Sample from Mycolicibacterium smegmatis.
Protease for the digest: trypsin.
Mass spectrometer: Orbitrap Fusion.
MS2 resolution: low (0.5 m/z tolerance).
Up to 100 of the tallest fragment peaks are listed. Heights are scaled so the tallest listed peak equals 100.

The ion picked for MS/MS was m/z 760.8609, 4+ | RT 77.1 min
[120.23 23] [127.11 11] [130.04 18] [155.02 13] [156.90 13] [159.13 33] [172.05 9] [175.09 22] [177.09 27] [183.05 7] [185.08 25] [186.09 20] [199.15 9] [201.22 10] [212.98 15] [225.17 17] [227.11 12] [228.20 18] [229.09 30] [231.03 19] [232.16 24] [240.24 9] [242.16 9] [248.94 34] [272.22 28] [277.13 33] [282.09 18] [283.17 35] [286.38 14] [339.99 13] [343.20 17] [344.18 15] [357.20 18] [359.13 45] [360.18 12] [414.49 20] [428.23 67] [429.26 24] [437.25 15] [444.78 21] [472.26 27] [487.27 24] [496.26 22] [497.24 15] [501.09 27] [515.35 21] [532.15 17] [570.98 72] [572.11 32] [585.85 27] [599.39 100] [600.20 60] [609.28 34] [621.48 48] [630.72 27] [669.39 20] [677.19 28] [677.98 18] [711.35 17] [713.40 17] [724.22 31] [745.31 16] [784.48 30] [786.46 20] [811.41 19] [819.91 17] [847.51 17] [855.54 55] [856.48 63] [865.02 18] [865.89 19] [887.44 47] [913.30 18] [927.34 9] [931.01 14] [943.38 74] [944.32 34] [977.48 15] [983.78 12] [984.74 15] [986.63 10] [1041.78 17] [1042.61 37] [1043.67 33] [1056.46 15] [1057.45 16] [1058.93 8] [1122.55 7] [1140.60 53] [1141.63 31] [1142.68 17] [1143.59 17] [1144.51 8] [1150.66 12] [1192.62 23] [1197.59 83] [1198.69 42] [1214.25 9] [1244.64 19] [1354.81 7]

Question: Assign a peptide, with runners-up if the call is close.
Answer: SHM(ox)EVLDDLNAAGFGNGVGPGVYDIHSPR 99%

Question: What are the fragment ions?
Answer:
599.39 → y_11++
1197.59 → y_11
943.38 → b_8
570.98 → y_10++
1140.60 → y_10
621.48 → b_11++
887.44 → y_7
359.13 → y_3
1198.69 → y_11 iso1
609.28 → y_5
944.32 → b_8 iso1
1141.63 → y_10 iso1
724.22 → y_6
272.22 → y_2
501.09 → b_4
472.26 → b_8++
585.85 → b_10++
175.09 → y_1
496.26 → y_4
357.20 → b_6++
865.02 → y_17++
713.40 → b_6
225.17 → b_2
1056.46 → b_9
360.18 → y_3 iso1
986.63 → y_8
1122.55 → y_10-H2O

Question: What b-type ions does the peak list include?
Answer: b2, b4, b6, b8, b9, b10 and b11.

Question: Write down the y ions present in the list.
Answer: y1, y2, y3, y4, y5, y6, y7, y8, y10, y11 and y17.

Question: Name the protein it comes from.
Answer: 5-methyltetrahydropteroyltriglutamate--homocysteine methyltransferase (metE, A0R6Q9), residues 686 to 714.